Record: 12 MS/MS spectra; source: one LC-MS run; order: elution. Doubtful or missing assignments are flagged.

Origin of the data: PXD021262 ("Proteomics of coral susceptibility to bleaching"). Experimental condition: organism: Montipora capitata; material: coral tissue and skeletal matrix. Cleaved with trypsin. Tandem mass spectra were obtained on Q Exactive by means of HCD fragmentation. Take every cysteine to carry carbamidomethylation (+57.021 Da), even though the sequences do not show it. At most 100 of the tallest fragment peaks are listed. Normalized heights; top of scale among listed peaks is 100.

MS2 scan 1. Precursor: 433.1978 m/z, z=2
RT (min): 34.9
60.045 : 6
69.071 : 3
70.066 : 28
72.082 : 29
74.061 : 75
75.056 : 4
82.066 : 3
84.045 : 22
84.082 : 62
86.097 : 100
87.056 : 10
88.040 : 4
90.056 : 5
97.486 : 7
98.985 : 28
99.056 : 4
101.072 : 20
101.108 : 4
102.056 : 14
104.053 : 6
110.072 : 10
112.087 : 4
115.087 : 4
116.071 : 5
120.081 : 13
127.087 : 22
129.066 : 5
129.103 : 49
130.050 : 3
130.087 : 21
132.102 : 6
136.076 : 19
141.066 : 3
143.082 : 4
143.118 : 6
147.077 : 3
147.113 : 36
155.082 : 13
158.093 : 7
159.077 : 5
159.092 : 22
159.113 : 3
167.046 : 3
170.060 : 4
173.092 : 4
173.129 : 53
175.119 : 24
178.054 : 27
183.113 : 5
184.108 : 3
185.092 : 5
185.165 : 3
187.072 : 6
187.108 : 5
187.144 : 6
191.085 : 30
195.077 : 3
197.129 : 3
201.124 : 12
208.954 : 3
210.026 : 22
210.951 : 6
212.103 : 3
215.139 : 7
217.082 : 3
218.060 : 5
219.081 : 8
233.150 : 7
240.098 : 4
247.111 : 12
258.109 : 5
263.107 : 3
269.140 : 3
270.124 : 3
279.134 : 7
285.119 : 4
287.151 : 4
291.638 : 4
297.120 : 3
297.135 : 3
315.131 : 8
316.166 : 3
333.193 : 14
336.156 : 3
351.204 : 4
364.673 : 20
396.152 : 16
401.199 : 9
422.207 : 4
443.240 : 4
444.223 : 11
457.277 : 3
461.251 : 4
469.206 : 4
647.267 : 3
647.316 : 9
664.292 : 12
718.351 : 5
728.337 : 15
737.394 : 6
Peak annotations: 84.05 (imm. E-H2O) | 84.08 (imm. K-NH3) | 101.07 (imm. Q) | 101.11 (imm. K) | 102.06 (imm. E) | 104.05 (imm. M) | 129.10 (y1-H2O+) | 130.09 (y1-NH3+) | 147.11 (y1+) | 155.08 (b2-CH4SO+) | 159.09 (imm. W) | 191.09 (a2+) | 212.10 (b3-CH4SO+) | 219.08 (b2+) | 316.17 (y2-NH3+) | 333.19 (y2+) | 401.20 (precursor-CH4SO++) | 443.24 (y3-H2O+) | 444.22 (y3-NH3+) | 461.25 (y3+) | 469.21 (b5-CH4SO+) | 647.32 (y5+) | 718.35 (y6+)
Candidate peptides:
- M[+15.9949]AGEQWK (moderate, 80%)
Observed mass: 864.381 Da

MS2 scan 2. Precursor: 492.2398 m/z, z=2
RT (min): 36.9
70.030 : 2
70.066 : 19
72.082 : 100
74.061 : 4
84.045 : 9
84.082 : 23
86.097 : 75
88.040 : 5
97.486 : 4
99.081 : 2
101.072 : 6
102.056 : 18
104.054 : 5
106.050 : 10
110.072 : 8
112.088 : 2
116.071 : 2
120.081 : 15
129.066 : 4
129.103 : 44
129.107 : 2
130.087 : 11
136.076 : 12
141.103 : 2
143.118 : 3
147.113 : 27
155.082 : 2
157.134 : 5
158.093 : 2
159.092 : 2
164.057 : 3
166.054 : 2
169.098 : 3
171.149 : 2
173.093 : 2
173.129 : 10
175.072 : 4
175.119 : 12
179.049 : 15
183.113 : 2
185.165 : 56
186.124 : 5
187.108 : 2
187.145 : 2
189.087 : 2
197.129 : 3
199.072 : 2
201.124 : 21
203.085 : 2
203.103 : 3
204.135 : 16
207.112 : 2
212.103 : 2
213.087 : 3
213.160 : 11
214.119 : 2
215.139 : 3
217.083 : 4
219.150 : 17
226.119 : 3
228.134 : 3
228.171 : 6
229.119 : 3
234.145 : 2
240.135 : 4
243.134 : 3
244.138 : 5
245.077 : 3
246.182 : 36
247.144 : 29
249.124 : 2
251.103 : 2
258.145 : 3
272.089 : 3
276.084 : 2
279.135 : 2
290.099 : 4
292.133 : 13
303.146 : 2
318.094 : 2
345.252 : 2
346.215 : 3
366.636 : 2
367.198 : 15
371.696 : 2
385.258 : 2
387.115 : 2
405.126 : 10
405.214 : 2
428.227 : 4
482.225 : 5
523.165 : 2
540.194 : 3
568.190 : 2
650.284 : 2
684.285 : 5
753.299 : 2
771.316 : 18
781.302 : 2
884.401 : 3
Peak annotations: 72.08 (imm. V) | 84.08 (imm. K-NH3) | 86.10 (imm. L/I) | 88.04 (imm. D) | 129.10 (y1-H2O+) | 130.09 (y1-NH3+) | 136.08 (imm. Y) | 147.11 (y1+) | 173.13 (internal LS-CO) | 175.07 (internal SS) | 183.11 (internal LS-H2O) | 185.17 (a2+) | 186.12 (y2-H2O+) | 187.11 (y2-NH3+) | 201.12 (internal LS) | 204.14 (y2+) | 213.16 (b2+) | 272.09 (internal SSD-H2O) | 290.10 (internal SSD) | 318.09 (internal SDD) | 367.20 (y3+) | 405.13 (internal SSDD) | 482.23 (y4+) | 684.29 (y6+) | 753.30 (y7-H2O+) | 771.32 (y7+) | 884.40 (y8+)
Candidate peptides:
- VLSSDDYGK (strong, 95%)
Explained intensity: 57%
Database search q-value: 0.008
Observed mass: 982.465 Da
Residues the ladder does not order: S4-D5

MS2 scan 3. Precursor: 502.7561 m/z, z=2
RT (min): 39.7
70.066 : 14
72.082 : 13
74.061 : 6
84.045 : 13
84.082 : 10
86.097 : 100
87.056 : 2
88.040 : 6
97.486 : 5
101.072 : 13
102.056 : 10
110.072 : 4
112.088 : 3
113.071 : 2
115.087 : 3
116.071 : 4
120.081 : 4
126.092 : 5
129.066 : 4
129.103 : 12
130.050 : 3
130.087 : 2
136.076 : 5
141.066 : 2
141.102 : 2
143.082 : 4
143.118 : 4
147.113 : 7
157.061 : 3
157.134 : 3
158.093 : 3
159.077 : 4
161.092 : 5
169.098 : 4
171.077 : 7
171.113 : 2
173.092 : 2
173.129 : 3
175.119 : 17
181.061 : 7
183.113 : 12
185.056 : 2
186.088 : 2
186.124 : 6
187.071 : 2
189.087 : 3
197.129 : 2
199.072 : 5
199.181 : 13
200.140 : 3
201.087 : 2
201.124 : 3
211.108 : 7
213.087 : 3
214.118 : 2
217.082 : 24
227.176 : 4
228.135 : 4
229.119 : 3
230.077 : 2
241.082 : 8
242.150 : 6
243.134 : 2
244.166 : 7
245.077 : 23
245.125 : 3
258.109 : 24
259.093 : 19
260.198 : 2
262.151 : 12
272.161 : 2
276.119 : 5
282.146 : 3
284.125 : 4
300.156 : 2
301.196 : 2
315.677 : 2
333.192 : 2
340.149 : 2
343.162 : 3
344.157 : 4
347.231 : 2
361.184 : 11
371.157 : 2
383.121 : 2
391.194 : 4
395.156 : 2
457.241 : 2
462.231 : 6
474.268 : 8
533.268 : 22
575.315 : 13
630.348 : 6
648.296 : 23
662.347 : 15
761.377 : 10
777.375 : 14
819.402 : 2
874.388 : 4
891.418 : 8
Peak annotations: -
Candidate peptides: no reliable match
Observed mass: 1003.498 Da

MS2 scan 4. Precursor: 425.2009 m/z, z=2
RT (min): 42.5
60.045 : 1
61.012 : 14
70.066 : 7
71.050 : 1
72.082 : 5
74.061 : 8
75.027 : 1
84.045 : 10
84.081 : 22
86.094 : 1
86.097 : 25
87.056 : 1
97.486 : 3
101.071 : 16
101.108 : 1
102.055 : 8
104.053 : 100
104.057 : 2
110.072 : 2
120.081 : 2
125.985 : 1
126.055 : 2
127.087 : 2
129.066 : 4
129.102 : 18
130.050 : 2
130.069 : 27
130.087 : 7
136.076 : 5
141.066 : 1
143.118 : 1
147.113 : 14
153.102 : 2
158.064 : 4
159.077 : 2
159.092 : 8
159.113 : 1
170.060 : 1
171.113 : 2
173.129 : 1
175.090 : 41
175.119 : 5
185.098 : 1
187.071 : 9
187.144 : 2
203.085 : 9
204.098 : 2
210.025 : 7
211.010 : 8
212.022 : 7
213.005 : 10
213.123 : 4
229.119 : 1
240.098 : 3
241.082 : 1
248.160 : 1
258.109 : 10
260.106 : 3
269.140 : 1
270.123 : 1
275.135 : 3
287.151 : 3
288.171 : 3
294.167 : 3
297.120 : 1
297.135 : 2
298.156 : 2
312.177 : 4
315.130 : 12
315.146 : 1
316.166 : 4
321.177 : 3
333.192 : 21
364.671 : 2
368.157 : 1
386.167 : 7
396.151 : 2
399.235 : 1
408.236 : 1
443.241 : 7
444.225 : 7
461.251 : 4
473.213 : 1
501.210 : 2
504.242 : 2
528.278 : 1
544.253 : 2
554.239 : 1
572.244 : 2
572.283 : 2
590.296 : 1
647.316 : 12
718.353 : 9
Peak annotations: 84.05 (imm. E-H2O) | 84.08 (imm. K-NH3) | 101.07 (imm. Q) | 101.11 (imm. K) | 102.06 (imm. E) | 104.05 (imm. M) | 129.07 (internal AG) | 129.10 (y1-H2O+) | 130.09 (y1-NH3+) | 147.11 (y1+) | 159.08 (internal GE-CO) | 159.09 (imm. W) | 175.09 (a2+) | 187.07 (internal GE) | 203.09 (b2+) | 240.10 (internal EQ-H2O) | 258.11 (internal EQ) | 260.11 (b3+) | 287.15 (internal QW-CO) | 297.12 (internal GEQ-H2O) | 315.13 (internal GEQ) | 315.15 (internal QW) | 316.17 (y2-NH3+) | 333.19 (y2+) | 386.17 (internal AGEQ) | 443.24 (y3-H2O+) | 444.23 (y3-NH3+) | 461.25 (y3+) | 501.21 (internal GEQW) | 572.28 (y4-H2O+) | 590.30 (y4+) | 647.32 (y5+) | 718.35 (y6+)
Candidate peptides:
- MAGEQWK (strong, 95%)
Explained intensity: 64%
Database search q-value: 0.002
Observed mass: 848.387 Da
Residues the ladder does not order: none

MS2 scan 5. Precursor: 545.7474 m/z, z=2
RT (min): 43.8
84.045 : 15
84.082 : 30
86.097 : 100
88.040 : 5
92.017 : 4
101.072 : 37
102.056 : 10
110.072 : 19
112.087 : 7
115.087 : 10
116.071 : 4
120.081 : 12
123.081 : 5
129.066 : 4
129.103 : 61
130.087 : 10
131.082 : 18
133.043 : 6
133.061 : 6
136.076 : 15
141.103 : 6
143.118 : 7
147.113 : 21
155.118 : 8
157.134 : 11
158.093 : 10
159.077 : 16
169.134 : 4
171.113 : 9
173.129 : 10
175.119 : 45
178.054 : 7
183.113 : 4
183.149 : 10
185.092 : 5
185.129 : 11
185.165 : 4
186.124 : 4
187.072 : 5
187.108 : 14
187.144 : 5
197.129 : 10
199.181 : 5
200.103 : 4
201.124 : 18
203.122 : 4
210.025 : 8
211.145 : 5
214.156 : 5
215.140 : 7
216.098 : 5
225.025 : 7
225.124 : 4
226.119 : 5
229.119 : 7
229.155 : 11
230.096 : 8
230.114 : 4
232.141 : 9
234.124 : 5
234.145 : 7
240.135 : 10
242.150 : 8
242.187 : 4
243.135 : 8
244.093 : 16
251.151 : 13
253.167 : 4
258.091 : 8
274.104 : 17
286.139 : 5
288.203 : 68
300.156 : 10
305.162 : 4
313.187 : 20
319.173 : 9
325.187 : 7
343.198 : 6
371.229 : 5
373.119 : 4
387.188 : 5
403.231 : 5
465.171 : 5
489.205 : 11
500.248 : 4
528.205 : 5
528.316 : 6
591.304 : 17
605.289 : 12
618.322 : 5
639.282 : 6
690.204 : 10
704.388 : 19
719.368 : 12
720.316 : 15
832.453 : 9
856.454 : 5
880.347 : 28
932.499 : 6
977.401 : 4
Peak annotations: 86.10 (imm. L/I) | 88.04 (imm. D) | 112.09 (imm. R-NH3) | 133.04 (imm. C(cam)) | 158.09 (y1-NH3+) | 175.12 (y1+) | 183.15 (a2+) | 211.15 (b2+) | 288.20 (y2+) | 373.12 (internal PCD) | 403.23 (y3+) | 489.21 (y8++) | 500.25 (y4-H2O+) | 605.29 (y5+) | 690.20 (internal PCDSDD) | 720.32 (y6+) | 880.35 (y7+) | 977.40 (y8+)
Candidate peptides:
- LPCDSDDIR (strong, 95%)
Explained intensity: 30%
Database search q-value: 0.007
Observed mass: 1089.480 Da
Residues the ladder does not order: S5-D6

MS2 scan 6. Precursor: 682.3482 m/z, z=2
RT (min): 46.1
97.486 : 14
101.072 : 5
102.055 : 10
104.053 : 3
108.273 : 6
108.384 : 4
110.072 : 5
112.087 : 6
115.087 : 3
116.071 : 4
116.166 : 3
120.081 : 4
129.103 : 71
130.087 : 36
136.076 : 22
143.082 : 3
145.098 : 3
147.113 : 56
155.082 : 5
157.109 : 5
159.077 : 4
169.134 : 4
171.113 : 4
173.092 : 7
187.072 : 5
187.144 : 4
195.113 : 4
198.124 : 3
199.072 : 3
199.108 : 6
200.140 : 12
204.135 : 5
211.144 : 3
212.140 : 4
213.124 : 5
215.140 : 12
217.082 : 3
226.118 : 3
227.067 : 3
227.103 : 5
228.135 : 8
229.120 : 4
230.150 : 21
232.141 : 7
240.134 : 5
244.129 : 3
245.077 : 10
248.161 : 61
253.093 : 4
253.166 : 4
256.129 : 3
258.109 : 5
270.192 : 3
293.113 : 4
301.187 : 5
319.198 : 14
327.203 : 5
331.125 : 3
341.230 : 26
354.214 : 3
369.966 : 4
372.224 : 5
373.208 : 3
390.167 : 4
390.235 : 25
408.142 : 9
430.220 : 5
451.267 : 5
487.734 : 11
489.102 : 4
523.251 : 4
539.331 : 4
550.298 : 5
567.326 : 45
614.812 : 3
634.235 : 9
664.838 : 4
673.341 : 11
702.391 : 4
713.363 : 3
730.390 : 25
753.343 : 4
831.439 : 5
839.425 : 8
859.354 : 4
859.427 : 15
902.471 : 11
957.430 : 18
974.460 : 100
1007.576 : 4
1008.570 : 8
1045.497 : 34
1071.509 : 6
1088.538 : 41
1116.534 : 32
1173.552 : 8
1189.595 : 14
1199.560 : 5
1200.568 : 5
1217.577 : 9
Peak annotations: -
Candidate peptides: unassigned
Observed mass: 1362.682 Da

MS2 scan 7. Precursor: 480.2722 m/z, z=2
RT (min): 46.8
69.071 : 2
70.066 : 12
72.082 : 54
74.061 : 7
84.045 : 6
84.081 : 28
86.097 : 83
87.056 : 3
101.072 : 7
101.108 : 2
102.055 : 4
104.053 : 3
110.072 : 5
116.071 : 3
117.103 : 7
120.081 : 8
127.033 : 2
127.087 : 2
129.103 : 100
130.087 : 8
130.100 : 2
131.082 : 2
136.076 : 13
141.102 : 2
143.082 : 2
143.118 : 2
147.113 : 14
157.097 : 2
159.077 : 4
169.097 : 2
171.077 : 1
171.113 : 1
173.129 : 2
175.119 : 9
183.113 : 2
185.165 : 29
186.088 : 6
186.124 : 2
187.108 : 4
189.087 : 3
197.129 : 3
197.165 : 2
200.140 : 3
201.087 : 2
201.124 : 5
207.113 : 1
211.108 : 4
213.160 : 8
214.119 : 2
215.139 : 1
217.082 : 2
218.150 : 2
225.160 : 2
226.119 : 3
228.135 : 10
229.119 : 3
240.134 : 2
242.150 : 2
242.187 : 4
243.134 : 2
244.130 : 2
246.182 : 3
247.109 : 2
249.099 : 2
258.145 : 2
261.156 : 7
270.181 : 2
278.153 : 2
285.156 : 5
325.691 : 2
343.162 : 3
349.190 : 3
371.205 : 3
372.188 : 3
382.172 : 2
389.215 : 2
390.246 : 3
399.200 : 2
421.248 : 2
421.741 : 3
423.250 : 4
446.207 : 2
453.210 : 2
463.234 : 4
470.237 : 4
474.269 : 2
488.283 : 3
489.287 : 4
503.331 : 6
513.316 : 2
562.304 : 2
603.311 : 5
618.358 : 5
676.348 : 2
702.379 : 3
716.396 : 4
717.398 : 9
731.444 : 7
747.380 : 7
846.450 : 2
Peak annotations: 72.08 (imm. V) | 84.08 (imm. K-NH3) | 86.10 (imm. L/I) | 87.06 (imm. N) | 101.11 (imm. K) | 104.05 (imm. M) | 129.10 (y1-H2O+) | 130.09 (y1-NH3+) | 147.11 (y1+) | 185.17 (a2+) | 213.16 (b2+) | 278.15 (y2+) | 285.16 (internal VAN) | 349.19 (y3+) | 399.20 (internal ANVN) | 446.21 (y4-NH3+) | 463.23 (y4+) | 562.30 (y5+) | 676.35 (y6+) | 747.38 (y7+) | 846.45 (y8+)
Candidate peptides:
- IVANVNAMK (very strong, 99%)
Explained intensity: 56%
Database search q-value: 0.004
Observed mass: 958.530 Da
Residues the ladder does not order: none

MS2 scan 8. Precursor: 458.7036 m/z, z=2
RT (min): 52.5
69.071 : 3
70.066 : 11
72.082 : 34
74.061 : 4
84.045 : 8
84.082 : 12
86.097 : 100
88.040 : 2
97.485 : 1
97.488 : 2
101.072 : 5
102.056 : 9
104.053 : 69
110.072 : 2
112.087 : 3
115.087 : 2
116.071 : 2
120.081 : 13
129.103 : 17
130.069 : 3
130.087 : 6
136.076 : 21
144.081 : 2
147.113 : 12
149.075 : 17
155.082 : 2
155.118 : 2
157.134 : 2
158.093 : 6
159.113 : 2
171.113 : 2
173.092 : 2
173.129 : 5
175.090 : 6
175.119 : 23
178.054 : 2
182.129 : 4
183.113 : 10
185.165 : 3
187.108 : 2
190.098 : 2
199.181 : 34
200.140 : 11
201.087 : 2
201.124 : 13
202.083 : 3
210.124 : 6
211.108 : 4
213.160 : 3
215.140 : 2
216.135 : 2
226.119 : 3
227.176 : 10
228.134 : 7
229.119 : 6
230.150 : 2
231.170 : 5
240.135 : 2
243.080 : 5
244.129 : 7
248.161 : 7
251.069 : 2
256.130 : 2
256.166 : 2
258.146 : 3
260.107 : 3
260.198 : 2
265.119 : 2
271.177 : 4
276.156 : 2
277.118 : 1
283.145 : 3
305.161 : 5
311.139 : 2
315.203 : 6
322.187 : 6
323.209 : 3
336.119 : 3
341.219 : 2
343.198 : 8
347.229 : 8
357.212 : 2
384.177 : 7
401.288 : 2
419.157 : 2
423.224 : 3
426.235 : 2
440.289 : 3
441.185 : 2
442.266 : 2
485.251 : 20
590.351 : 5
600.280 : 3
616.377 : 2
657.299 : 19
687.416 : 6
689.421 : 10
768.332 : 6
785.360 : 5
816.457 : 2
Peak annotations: 84.05 (imm. Q-NH3) | 88.04 (imm. D) | 101.07 (imm. Q) | 104.05 (imm. M) | 112.09 (imm. R-NH3) | 120.08 (imm. F) | 136.08 (imm. Y) | 158.09 (y1-NH3+) | 175.12 (y1+) | 243.08 (b2-NH3+) | 260.11 (b2+) | 305.16 (y2-NH3+) | 322.19 (y2+) | 336.12 (internal GDY) | 384.18 (y6-H2O++) | 485.25 (y3+) | 600.28 (y4+) | 657.30 (y5+) | 768.33 (y6-NH3+) | 785.36 (y6+)
Candidate peptides:
- MQGDYFR (strong, 95%)
Explained intensity: 32%
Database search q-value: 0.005
Observed mass: 915.393 Da
Residues the ladder does not order: none

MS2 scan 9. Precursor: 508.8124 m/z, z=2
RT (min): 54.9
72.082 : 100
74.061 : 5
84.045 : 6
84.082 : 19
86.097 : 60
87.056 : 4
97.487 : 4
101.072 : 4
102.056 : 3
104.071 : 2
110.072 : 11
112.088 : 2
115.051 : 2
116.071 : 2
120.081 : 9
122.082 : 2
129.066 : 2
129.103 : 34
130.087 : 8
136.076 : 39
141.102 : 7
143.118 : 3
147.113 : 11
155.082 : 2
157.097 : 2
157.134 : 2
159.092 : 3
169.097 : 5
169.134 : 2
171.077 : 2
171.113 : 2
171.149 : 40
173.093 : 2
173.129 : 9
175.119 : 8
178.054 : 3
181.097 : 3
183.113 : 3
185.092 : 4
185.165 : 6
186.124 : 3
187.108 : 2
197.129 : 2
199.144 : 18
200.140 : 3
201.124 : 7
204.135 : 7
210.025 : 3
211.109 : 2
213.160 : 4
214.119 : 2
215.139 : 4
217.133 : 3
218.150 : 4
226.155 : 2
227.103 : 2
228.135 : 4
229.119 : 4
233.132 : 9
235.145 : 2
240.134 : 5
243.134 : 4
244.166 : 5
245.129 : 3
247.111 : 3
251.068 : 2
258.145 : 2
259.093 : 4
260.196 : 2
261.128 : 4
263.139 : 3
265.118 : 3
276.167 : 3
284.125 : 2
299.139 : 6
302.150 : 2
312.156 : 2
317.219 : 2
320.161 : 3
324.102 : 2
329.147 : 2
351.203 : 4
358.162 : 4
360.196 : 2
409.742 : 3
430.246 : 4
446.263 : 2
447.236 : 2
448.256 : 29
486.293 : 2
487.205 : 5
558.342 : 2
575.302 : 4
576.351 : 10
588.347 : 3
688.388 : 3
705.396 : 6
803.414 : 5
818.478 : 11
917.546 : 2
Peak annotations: 72.08 (imm. V) | 84.05 (imm. E-H2O) | 84.08 (imm. K-NH3) | 86.10 (imm. L/I) | 102.06 (imm. E) | 120.08 (imm. F) | 129.10 (y1-H2O+) | 130.09 (y1-NH3+) | 147.11 (y1+) | 171.15 (a2+) | 185.17 (internal VI-CO) | 186.12 (y2-H2O+) | 187.11 (y2-NH3+) | 199.14 (b2+) | 204.14 (y2+) | 213.16 (internal VI) | 215.14 (internal IE-CO) | 217.13 (internal PF-CO) | 226.16 (internal KP) | 240.13 (internal EK-H2O) | 243.13 (internal IE) | 245.13 (internal PF) | 258.15 (internal EK) | 302.15 (internal PFG) | 351.20 (y3+) | 409.74 (y7++) | 430.25 (y4-H2O+) | 448.26 (y4+) | 576.35 (y5+) | 705.40 (y6+) | 818.48 (y7+) | 917.55 (y8+)
Candidate peptides:
- VVIEKPFGK (very strong, 99%)
Explained intensity: 61%
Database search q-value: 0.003
Observed mass: 1015.610 Da
Residues the ladder does not order: none

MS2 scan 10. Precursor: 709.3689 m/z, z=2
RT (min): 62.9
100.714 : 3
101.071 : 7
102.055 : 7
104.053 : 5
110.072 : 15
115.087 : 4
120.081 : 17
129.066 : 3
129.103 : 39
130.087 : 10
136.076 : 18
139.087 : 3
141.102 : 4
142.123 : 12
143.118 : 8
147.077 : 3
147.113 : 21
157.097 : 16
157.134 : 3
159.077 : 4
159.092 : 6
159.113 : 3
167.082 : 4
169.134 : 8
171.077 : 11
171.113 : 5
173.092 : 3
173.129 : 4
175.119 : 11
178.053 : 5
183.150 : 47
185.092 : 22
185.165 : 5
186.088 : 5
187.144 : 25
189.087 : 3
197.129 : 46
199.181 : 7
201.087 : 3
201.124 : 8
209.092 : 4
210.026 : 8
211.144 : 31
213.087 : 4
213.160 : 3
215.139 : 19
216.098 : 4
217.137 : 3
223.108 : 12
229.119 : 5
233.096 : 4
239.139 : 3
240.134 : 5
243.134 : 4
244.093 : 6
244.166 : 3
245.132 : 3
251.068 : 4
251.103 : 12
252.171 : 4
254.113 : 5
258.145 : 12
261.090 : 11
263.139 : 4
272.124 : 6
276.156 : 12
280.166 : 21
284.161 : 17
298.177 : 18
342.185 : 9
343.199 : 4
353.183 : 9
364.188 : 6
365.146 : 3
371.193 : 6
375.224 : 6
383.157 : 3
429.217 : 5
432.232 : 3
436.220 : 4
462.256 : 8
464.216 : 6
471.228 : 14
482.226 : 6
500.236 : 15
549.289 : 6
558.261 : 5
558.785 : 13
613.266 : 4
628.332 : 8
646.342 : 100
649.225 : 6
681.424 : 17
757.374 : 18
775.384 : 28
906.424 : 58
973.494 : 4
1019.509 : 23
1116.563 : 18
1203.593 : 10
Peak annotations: 102.06 (imm. E) | 104.05 (imm. M) | 129.10 (y1-H2O+) | 130.09 (y1-NH3+) | 147.11 (y1+) | 157.10 (internal SP-CO) | 159.08 (internal AS) | 167.08 (internal SP-H2O) | 171.08 (internal TS-H2O) | 183.15 (internal PL-CO) | 185.09 (internal SP) | 187.14 (a2+) | 189.09 (internal TS) | 197.13 (b2-H2O+) | 201.12 (internal VE-CO) | 211.14 (internal PL) | 215.14 (b2+) | 217.14 (internal LM-CO) | 229.12 (internal VE) | 233.10 (internal ME-CO) | 245.13 (internal LM) | 254.11 (internal P[+15.9949]AS-H2O) | 258.15 (y2-H2O+) | 261.09 (internal ME) | 272.12 (internal P[+15.9949]AS) | 276.16 (y2+) | 280.17 (internal SPL-H2O) | 284.16 (b3-H2O+) | 298.18 (internal SPL) | 342.19 (internal PLM) | 371.19 (internal P[+15.9949]ASV) | 375.22 (y3+) | 429.22 (internal SPLM) | 462.26 (y4+) | 471.23 (internal PLME) | 500.24 (internal P[+15.9949]ASVE) | 558.79 (y10++) | 628.33 (y6-H2O+) | 646.34 (y6+) | 757.37 (y7-H2O+) | 775.38 (y7+) | 906.42 (y8+) | 1019.51 (y9+) | 1116.56 (y10+) | 1203.59 (y11+)
Candidate peptides:
- ITSPLMEP[+15.9949]ASVEK (very strong, 98%)
Explained intensity: 70%
Observed mass: 1416.723 Da
Residues the ladder does not order: I1-T2, P8-A9

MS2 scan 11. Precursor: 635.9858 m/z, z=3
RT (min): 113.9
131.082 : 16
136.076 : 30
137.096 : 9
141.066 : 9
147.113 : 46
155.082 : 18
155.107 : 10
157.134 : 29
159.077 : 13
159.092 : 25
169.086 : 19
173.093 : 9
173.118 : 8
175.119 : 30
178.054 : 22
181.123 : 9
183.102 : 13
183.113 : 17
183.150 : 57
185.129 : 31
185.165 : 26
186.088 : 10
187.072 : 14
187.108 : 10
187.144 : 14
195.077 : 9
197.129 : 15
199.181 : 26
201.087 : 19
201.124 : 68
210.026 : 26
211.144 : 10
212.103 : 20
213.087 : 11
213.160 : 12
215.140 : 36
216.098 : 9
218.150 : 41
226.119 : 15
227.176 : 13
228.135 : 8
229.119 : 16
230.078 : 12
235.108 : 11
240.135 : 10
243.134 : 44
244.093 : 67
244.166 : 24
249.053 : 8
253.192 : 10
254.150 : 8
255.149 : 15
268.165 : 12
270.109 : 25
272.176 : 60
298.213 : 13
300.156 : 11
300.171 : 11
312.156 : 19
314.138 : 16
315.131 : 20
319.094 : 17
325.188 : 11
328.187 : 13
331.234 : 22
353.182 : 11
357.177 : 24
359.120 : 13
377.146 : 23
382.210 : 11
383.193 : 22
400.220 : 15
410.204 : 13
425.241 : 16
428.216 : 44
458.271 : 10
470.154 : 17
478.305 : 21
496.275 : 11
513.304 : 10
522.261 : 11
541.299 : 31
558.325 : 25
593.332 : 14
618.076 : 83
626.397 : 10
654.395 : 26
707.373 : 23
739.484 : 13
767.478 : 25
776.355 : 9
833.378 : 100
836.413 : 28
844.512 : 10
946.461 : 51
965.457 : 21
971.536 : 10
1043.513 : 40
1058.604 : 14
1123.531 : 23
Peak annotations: -
Candidate peptides: not identified
Observed mass: 1904.936 Da

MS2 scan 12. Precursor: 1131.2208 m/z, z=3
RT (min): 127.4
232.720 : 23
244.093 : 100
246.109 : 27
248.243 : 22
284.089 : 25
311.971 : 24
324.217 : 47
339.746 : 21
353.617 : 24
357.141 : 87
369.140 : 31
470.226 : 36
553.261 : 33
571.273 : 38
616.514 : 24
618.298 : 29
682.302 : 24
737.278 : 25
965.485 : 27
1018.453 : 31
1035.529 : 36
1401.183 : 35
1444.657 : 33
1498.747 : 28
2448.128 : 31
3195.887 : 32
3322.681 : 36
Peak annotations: -
Candidate peptides: no reliable match
Observed mass: 3390.641 Da